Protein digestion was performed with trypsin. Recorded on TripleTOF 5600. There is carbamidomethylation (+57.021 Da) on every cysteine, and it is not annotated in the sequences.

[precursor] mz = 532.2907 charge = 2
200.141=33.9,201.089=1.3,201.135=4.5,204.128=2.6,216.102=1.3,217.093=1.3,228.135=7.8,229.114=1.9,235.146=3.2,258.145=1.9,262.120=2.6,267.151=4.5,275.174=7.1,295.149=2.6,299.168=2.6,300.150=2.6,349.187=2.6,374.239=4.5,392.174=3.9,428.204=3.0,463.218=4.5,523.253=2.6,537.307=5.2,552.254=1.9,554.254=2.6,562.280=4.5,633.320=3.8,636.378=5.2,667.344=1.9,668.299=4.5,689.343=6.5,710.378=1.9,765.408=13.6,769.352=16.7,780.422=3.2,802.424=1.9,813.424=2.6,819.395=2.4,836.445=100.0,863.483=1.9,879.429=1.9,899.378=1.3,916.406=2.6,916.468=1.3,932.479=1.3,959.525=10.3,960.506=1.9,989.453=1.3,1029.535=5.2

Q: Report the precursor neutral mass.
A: In daltons, 1062.567, from (m/z − 1.00728) × 2.

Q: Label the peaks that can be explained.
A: 275.174 y3 +AGK; 374.239 y4 +V; 537.307 y5 +Y; 636.378 y6 +V; 765.408 y7 +E; 836.445 y8 +A; 228.135 b2 +NI; 299.168 b3 +A; 258.145 y3-NH3; 200.141 a2; 201.089 int AE; 463.218 int AEVY

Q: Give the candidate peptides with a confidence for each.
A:
#1 NIAEVYVAGK: high